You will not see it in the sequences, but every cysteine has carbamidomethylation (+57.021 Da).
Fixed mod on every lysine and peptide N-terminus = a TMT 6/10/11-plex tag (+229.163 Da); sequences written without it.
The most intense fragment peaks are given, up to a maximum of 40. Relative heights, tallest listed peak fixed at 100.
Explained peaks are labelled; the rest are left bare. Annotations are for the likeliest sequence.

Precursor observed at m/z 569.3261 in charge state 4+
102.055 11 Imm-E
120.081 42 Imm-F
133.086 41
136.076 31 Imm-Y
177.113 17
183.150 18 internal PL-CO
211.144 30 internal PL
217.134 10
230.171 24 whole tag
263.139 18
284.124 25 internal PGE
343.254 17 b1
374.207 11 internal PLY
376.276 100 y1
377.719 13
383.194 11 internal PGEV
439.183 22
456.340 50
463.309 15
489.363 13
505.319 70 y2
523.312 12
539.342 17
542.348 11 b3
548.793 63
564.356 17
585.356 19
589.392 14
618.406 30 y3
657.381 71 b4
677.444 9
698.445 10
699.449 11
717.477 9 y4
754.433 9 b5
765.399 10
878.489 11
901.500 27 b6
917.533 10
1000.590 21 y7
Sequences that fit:
1. LAQDPFPLYPGEVLEK (confident, 99%)
PTMs: only the fixed ones
Calculated monoisotopic mass: 2273.2713 Da
Precursor error: +1.7 ppm
Matched intensity: 59%
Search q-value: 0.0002
Protein: Major vault protein (Mvp, Q62667)
Stretches of unproven order: A2-Q3, P7-Y9, P10-E12

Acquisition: The analysed material came from Rattus norvegicus. Peptides were produced with trypsin as the protease. Instrument = Q Exactive HF; fragmentation = HCD.